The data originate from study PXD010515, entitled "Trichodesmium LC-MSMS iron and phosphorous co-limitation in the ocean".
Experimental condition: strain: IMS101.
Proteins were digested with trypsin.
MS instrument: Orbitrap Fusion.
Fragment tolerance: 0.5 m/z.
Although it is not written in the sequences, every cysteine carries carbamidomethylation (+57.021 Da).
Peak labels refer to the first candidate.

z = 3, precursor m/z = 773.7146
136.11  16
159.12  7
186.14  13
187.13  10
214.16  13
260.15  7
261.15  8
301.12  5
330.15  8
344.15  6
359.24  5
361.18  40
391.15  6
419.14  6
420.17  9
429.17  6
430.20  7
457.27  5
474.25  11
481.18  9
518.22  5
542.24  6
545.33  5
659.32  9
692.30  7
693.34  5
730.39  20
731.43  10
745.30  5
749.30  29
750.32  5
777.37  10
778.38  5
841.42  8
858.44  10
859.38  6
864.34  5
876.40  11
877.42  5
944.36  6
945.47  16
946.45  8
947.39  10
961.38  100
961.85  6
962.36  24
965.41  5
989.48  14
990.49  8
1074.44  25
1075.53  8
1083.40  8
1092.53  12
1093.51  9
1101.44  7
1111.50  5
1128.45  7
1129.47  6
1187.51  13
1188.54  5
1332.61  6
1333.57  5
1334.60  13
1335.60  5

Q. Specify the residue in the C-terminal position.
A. Lysine, K.

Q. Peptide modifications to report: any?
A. No, there is none to report.

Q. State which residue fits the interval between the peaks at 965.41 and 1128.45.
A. The gap comes to 163.04. The residue that fits is tyrosine (Y), residue mass 163.06.

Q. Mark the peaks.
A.
Y immonium: 136.11
y2: 260.15
y6^2: 330.15
y3: 359.24
b4-18: 419.14
b5-18: 518.22
y5: 545.33
y6: 659.32
y7: 730.39
y8-17: 841.42
y8: 858.44
y8 iso1: 859.38
y9: 945.47
y9 iso1: 946.45
b8-18: 947.39
b8: 965.41
y10: 1092.53
y10 iso1: 1093.51
b9-17: 1111.50
b9: 1128.45
b9 iso1: 1129.47

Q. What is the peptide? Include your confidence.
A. EGSYVDKWYVFSQANGEVLK (99%)

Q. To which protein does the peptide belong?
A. Methyltransferase type 12 (Tery_2156, Q113D4), residues 176 to 195.

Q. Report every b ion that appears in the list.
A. b8 and b9.

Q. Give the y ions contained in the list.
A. y2, y3, y5, y6, y7, y8, y9 and y10.